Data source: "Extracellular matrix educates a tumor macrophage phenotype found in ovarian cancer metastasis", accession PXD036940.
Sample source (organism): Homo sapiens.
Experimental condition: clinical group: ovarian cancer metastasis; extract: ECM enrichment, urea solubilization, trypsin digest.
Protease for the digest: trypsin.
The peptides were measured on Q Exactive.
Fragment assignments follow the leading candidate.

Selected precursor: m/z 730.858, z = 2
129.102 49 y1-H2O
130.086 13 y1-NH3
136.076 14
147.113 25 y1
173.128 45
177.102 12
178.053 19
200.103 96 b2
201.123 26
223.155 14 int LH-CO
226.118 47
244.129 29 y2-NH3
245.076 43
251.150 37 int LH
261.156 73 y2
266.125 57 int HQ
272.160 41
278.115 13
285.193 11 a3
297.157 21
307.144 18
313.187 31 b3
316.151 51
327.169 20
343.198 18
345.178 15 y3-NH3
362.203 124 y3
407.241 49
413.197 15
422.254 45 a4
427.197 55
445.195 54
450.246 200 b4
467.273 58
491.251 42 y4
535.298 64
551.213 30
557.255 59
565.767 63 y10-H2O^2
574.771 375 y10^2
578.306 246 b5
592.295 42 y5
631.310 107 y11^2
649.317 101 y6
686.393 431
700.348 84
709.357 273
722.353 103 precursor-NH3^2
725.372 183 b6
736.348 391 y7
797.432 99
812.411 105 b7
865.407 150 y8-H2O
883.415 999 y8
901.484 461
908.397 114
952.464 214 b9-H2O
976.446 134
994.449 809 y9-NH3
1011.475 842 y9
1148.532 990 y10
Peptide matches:
1. (+43.01)-GVLHQFSGTETNK [likely, 80%]
Observed mass: 1459.701 Da